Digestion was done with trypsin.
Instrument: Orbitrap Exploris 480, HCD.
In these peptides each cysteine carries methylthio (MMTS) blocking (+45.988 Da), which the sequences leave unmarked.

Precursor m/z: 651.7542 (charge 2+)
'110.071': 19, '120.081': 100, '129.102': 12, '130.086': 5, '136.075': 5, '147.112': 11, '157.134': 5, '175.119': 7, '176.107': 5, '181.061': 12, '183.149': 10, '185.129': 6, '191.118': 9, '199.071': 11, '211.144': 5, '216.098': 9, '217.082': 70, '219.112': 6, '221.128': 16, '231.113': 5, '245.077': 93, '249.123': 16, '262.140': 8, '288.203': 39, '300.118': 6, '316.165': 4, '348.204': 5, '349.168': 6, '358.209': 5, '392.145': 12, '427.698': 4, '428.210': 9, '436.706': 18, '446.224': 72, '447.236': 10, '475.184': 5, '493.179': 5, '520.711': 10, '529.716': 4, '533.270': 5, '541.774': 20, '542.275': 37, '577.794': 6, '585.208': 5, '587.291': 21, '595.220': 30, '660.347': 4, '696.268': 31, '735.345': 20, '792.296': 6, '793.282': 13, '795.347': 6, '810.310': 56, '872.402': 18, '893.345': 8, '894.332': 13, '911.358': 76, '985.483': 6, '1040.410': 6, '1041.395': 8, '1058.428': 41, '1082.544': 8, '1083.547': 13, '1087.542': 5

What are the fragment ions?
| m/z | ion |
|---|---|
| 147.112 | y1+ |
| 262.140 | y2+ |
| 349.168 | y3+ |
| 446.224 | y4+ |
| 595.220 | y5+ |
| 696.268 | y6+ |
| 810.310 | y7+ |
| 911.358 | y8+ |
| 1058.428 | y9+ |
| 529.716 | y9++ |
| 245.077 | b2+ |
| 392.145 | b3+ |
| 129.102 | y1-H2O+ |
| 130.086 | y1-NH3+ |
| 428.210 | y4-H2O+ |
| 792.296 | y7-H2O+ |
| 793.282 | y7-NH3+ |
| 893.345 | y8-H2O+ |
| 894.332 | y8-NH3+ |
| 1040.410 | y9-H2O+ |
| 1041.395 | y9-NH3+ |
| 520.711 | y9-H2O++ |
| 475.184 | b4-H2O+ |
| 217.082 | a2+ |
| 216.098 | internal TN |
| 221.128 | internal FT-CO |
| 231.113 | internal FT-H2O |
| 249.123 | internal FT |
| 300.118 | internal PSD |
| 120.081 | immonium F |

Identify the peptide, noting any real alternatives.
DEFTNTCPSDK (very strong, 99%)

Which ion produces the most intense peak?
What appears at m/z 120.081 is immonium F, namely the immonium ion of phenylalanine.